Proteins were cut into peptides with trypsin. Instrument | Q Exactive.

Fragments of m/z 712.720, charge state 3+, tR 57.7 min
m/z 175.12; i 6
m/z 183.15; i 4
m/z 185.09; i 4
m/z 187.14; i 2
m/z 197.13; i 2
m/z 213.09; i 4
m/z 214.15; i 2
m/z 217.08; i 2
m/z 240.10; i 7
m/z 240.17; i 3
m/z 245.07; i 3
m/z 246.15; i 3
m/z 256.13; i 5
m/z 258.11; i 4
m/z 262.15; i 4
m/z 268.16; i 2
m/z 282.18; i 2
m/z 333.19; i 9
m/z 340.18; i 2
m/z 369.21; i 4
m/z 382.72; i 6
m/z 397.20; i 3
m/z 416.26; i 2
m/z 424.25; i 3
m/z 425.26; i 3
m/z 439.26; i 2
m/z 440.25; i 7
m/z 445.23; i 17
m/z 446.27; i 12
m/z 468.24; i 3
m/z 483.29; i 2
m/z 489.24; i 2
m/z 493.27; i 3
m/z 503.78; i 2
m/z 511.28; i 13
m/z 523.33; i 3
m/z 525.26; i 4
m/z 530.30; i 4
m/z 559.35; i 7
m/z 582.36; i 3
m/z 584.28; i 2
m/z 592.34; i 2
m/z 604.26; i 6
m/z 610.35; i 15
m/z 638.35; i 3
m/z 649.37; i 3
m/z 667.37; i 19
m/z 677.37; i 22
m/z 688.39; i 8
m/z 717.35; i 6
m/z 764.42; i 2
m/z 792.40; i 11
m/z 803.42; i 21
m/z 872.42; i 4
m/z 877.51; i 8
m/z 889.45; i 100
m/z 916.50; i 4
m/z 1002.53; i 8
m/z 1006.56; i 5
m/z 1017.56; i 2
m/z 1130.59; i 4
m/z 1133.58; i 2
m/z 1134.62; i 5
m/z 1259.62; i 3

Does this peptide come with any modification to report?
No modification to report.

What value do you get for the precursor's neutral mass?
2135.138 Da, calculated as (m/z − 1.00728) × 3.

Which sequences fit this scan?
{"SPALAAVGPIEQLPDFNQIR": "98%"}

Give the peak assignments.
[(175.12, "y1"), (416.26, "y3"), (530.30, "y4"), (677.37, "y5"), (792.40, "y6"), (889.45, "y7"), (445.23, "y7^2+"), (1002.53, "y8"), (1130.59, "y9"), (1259.62, "y10"), (185.09, "b2"), (256.13, "b3"), (369.21, "b4"), (440.25, "b5"), (511.28, "b6"), (610.35, "b7"), (667.37, "b8"), (764.42, "b9"), (877.51, "b10"), (1006.56, "b11"), (1134.62, "b12"), (872.42, "y7-NH3"), (493.27, "b6-H2O"), (592.34, "b7-H2O"), (649.37, "b8-H2O"), (483.29, "a6"), (582.36, "a7"), (213.09, "int(PD)"), (240.10, "int(EQ-H2O)"), (258.11, "int(EQ)"), (268.16, "int(GPI)"), (282.18, "int(PAL)"), (340.18, "int(PIE)"), (397.20, "int(GPIE)"), (424.25, "int(PALAA)")]